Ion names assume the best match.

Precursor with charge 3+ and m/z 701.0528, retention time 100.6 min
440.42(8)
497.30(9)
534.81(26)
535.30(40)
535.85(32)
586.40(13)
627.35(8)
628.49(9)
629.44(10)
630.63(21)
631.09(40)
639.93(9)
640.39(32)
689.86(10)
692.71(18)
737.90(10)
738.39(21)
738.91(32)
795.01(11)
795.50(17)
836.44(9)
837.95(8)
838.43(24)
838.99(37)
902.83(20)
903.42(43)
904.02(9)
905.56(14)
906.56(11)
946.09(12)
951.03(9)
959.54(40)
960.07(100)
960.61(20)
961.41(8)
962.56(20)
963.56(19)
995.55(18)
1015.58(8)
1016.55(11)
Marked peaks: 535.30 = y9(2+) | 738.39 = y13(2+) | 838.43 = y15(2+) +SI | 902.83 = y16(2+) +E | 639.93 = y17(3+) +L | 627.35 = b6 | 1015.58 = b10-H2O
Rank 1: LALESIAFSTPPSKLEELR (90%)
Theoretical neutral mass: 2100.1467 Da
Share of listed intensity explained: 16%
Cleavages seen: 5 of 18
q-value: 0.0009
Protein match: Non-specific serine/threonine protein kinase (AB1Y20_001967, A0AB34J833)
Order taken from the database: L1-A2, S5-I6, A7-T10, P11-R19

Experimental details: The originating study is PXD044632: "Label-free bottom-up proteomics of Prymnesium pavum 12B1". Derived from Prymnesium parvum. Experimental condition: strain: 12B1; material: lyophilized cell pellet; extract: tryptic peptides (urea/SDS lysate). Protease used: trypsin. Instrument used: Orbitrap Fusion. Fragmentation used: CID. Fragment tolerance: 0.5 m/z.